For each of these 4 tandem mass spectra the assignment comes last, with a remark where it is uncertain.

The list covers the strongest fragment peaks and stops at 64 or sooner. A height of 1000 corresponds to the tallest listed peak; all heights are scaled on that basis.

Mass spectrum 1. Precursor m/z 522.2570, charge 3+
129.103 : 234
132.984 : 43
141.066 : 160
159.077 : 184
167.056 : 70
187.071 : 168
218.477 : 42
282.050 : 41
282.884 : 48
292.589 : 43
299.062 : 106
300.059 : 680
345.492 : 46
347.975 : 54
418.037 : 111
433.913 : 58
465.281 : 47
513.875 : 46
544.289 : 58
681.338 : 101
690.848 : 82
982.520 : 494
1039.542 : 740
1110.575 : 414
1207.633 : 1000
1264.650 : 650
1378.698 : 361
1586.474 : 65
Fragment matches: 544.289 y6, 982.520 y10, 1039.542 y11, 1110.575 y12, 1207.633 y13, 1264.650 y14, 1378.698 y15, 187.071 b2, 681.338 y15-NH3²⁺, 159.077 a2
Proposed peptides:
  GENGPAGPQGRP[Oxidation]GAAGR (35%)
Measured neutral mass: 1563.749 Da

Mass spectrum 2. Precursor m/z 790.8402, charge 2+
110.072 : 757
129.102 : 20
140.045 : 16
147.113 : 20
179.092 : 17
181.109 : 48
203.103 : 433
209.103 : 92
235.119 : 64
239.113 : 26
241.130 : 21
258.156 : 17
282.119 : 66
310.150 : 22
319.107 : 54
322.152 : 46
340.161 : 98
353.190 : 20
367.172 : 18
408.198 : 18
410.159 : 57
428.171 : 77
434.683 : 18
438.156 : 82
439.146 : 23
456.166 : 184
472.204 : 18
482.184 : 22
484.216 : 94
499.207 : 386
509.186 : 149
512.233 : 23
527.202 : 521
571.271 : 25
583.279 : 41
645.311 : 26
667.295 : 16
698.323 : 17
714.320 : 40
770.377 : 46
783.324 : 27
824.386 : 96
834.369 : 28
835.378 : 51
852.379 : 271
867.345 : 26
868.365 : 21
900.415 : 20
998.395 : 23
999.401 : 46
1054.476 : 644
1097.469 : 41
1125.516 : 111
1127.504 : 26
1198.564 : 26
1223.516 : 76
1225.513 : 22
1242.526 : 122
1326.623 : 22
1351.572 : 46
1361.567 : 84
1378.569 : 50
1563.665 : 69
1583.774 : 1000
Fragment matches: 203.103 y2, 340.161 y3, 484.216 y5, 583.279 y6, 714.320 y7, 900.415 y8, 1054.476 y10, 1125.516 y11, 319.107 b3, 456.166 b4, 527.202 b5, 867.345 b8, 998.395 b9, 1097.469 b10, 1378.569 b13, 322.152 y3-H2O, 438.156 b4-H2O, 509.186 b5-H2O, 1223.516 b12-H2O, 428.171 a4, 499.207 a5, 181.109 int. HA-CO, 209.103 int. HA, 235.119 int. HP, 239.113 int. TH, 282.119 int. GSH, 310.150 int. THA, 367.172 int. GTHA, 472.204 int. PGWM, 571.271 int. PGWMV, 110.072 imm H
Proposed peptides:
  C[Carbamidomethyl]GTHAPGWMVGSHPS (99%)
Precursor error: -0.1 ppm | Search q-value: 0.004 | Measured neutral mass: 1579.666 Da

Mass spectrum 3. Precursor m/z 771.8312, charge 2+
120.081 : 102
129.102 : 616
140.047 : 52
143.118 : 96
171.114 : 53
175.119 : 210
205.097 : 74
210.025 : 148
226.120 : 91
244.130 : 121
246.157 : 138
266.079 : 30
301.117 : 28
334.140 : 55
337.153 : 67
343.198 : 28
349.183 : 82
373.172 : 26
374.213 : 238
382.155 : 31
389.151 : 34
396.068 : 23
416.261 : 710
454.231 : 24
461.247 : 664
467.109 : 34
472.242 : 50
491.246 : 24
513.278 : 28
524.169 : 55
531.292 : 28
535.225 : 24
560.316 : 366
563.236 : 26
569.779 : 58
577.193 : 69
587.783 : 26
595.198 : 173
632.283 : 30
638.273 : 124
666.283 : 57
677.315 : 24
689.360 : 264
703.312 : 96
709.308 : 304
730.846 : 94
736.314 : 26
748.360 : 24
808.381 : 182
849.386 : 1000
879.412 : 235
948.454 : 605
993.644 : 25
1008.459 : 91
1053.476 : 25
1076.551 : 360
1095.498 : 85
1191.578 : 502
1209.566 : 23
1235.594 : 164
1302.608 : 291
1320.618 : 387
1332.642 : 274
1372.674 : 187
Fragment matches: 175.119 y1, 246.157 y2, 374.213 y4, 461.247 y5, 560.316 y6, 689.360 y7, 849.386 y8, 948.454 y9, 1076.551 y10, 1191.578 y11, 1320.618 y12, 736.314 y13²⁺, 467.109 b4, 595.198 b5, 587.783 y11-NH3²⁺, 1302.608 y12-H2O, 577.193 b5-H2O, 244.130 int. DK, 343.198 int. DKV, 373.172 int. EDK, 389.151 int. VC[Carbamidomethyl]E, 396.068 int. C[Trioxidation]ED, 472.242 int. EDKV, 524.169 int. C[Trioxidation]EDK
Proposed peptides:
  AC[Trioxidation]EDKVC[Carbamidomethyl]EVSGAAR (90%)
Precursor error: +1.8 ppm | Protein: Vitellogenin (NEMVEDRAFT_v1g205229, A7S177) | Location: 1398-1411 | Measured neutral mass: 1541.648 Da

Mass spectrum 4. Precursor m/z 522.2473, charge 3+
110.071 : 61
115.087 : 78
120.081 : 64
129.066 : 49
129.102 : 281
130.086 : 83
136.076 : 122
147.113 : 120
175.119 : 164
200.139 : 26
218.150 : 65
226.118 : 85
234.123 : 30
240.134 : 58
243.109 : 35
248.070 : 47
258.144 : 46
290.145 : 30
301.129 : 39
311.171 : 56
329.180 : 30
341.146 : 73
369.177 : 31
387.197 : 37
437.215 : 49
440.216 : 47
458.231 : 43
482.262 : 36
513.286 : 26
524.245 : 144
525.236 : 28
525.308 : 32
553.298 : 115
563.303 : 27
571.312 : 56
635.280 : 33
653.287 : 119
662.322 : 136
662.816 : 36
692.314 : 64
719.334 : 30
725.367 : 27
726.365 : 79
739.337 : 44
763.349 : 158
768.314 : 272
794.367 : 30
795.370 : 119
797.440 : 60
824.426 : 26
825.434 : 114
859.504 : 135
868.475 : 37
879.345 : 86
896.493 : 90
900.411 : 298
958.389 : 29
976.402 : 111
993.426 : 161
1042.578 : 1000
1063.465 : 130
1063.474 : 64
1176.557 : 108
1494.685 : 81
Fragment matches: 175.119 y1, 290.145 y2, 437.215 y3, 524.245 y4, 653.287 y5, 768.314 y6, 993.426 y8, 258.144 b2, 571.312 b5, 635.280 y5-H2O, 879.345 y7-NH3, 976.402 y8-NH3, 240.134 b2-H2O, 369.177 b3-H2O, 482.262 b4-H2O, 553.298 b5-H2O, 341.146 int. PQD, 120.081 imm F
Proposed peptides:
  EKEIAPQDESFDR via the M+1 peak (99%)
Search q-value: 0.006 | Protein: Glycine--tRNA ligase (NEMVEDRAFT_v1g162025, A7RRU7) | Location: 55-67 | Measured neutral mass: 1563.720 Da (M+1 peak)

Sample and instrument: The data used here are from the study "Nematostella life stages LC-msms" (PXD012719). The specimen is from Nematostella vectensis. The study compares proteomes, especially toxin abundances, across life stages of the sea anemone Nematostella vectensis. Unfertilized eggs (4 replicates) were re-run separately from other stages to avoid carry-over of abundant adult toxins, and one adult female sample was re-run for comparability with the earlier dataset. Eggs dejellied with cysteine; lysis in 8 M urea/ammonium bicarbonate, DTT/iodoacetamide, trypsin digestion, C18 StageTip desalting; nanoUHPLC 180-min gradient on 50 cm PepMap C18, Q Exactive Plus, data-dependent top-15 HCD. Protease: trypsin. Peaks come from MaxQuant's processed lists, in which most multiply charged fragments are given as 1+.